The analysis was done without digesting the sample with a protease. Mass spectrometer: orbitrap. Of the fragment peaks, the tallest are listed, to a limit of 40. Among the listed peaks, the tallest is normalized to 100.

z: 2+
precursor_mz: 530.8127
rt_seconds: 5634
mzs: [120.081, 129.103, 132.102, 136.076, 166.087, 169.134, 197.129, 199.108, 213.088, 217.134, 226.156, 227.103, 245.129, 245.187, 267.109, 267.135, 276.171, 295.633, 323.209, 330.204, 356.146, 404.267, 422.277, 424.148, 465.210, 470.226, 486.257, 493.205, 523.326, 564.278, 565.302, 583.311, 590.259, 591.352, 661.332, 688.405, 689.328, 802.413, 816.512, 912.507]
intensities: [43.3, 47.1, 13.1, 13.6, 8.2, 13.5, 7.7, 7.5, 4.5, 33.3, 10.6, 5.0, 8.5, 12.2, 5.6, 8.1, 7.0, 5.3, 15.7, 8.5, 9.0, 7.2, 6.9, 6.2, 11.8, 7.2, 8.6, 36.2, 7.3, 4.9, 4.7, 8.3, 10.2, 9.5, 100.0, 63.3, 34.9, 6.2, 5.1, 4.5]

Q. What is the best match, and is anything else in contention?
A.
1) PFKPPKVTF, 0.99

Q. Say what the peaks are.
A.
166.09: y1
267.14: y2
591.35: y5
688.41: y6
245.13: b2
217.13: a2
323.21: int. KPP
422.28: int. PPKV
523.33: int. PPKVT
120.08: F immonium

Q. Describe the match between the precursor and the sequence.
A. The error is -0.8 ppm, given a calculated m/z of 530.8131.

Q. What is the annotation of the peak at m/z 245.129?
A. Assignment for m/z 245.129: b2, i.e. the first 2 residues (PF), charge 1+.